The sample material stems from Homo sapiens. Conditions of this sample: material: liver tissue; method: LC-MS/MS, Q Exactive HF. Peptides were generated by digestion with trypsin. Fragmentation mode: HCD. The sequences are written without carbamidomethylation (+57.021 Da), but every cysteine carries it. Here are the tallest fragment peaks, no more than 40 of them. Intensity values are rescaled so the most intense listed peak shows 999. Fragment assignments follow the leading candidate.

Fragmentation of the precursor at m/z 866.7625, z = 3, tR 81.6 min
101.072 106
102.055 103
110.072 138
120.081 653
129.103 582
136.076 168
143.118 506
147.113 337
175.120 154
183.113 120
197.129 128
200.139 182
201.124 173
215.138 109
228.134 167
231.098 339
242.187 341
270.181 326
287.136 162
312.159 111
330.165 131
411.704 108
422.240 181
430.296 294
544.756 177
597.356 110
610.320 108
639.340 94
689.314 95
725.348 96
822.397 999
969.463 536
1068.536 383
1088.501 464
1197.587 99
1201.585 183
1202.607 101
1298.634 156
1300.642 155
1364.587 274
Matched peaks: 147.11 [y1], 422.24 [y3], 610.32 [y5], 725.35 [y6], 822.40 [y7], 411.70 [y7 2+], 969.46 [y8], 1068.54 [y9], 1197.59 [y10], 1298.63 [y11], 242.19 [b2], 1088.50 [b11], 544.76 [b11 2+], 1201.59 [b12], 1300.64 [b13], 129.10 [y1-H2O], 183.11 [internal VT-H2O], 197.13 [internal LT-H2O], 201.12 [internal VT], 215.14 [internal LT], 231.10 [internal TE], 270.18 [internal GLV], 330.17 [internal VTE], 101.07 [imm Q], 102.06 [imm E], 120.08 [imm F]
Assignment: KLTAGEACAQ[+0.9840]GLVTEVFPDSTFQK, probability 0.99
Chemical formula: C114H180N28O39S
Monoisotopic mass: 2597.2683 Da
Error: -1.0 ppm
Intensity explained: 74%
Source protein: Enoyl-CoA delta isomerase 2 (ECI2, O75521)
Position in protein: 305-328
Taxon: Homo sapiens